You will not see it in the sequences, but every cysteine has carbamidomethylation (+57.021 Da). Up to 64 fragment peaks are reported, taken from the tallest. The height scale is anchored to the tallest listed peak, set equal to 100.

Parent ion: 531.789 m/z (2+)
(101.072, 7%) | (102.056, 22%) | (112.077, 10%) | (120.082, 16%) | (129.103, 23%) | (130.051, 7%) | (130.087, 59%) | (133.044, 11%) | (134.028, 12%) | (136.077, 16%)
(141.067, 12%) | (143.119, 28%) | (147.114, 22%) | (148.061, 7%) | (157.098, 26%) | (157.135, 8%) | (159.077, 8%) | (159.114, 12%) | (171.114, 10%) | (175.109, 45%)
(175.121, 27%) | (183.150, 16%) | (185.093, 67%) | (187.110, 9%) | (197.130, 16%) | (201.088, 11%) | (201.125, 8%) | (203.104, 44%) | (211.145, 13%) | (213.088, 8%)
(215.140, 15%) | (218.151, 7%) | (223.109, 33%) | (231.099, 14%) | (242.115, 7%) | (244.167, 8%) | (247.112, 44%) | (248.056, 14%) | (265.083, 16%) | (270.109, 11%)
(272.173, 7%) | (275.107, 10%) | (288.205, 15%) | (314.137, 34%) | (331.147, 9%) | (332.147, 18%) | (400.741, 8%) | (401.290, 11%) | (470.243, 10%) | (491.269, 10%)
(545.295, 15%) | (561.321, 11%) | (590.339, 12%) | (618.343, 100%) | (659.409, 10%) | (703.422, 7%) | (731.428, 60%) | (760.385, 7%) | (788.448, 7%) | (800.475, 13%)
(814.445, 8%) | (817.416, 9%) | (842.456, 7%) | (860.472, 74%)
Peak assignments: imm C(cam) 133.04 | int. IG-28 143.12 | int. IG 171.11 | a2 175.11 | y1 175.12 | b2-18 185.09 | b2 203.10 | int. TQ[Deamidated]-18 213.09 | int. TQ[Deamidated] 231.10 | y2 288.21 | b3-18 314.14 | int. IGC 331.15 | b3 332.15 | y3 401.29 | y4 561.32 | y5 618.34 | y6 731.43 | y7 860.47
Putative peptide: TTQ[Deamidated]IGCLLR (almost certain, 99%)
Molecular formula: C44H79N13O15S
Calculated monoisotopic mass: 1061.5539 Da
From protein: AP-2 complex subunit alpha-2 (AP2A2, O94973)
Organism: Homo sapiens
Observed mass: 1061.563 Da
Residues whose order the peaks leave open: none

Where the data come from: Organism(s): Homo sapiens. Sample conditions: method: Q Exactive, LC-MS/MS. enzyme=trypsin. Which fragmentation method? HCD.